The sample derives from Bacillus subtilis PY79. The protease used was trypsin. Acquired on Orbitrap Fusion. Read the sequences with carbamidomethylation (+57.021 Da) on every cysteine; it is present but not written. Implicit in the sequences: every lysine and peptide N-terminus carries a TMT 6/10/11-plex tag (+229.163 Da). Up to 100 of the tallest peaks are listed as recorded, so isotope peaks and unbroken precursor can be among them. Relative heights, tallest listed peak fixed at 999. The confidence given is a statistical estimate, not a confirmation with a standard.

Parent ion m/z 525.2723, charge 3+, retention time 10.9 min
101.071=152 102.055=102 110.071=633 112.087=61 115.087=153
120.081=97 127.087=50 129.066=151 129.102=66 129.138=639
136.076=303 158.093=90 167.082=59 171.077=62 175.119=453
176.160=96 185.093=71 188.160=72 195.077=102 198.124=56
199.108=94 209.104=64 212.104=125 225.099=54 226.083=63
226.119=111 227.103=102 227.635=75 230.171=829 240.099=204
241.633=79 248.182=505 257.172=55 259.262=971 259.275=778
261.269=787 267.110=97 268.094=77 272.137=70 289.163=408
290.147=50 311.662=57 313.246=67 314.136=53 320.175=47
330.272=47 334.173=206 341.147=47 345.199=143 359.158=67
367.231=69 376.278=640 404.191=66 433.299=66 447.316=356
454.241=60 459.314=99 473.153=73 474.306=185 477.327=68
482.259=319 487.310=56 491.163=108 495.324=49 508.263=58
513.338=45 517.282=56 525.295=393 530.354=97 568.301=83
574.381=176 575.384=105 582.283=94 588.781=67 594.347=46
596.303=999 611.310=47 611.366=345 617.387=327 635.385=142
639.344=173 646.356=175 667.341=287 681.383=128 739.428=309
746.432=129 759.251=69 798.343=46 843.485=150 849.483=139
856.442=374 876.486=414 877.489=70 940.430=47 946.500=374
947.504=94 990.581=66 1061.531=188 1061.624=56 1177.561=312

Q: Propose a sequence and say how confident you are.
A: {"DHNAPESM(ox)AK": 0.99}

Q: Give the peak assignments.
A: 376.278 is y1 +K, 447.316 is y2 +A, 594.347 is y3 +M(ox), 681.383 is y4 +S, 454.241 is y6++ +PE, 345.199 is b1 +D, 482.259 is b2 +H, 241.633 is b2++, 596.303 is b3 +N, 667.341 is b4 +A, 334.173 is b4++, 530.354 is y3-CH4SO, 289.163 is y3-NH3++, 617.387 is y4-CH4SO, 746.432 is y5-CH4SO, 843.485 is y6-CH4SO, 568.301 is a3, 639.344 is a4, 314.136 is internal PES, 102.055 is imm(E), 110.071 is imm(H), 230.171 is whole tag, 129.138 is reporter ion

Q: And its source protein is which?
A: Uncharacterized transporter YdgF (ydgF, P96704), residues 323 to 332.

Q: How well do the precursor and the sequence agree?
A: Calc. m/z 525.2730, error -1.3 ppm.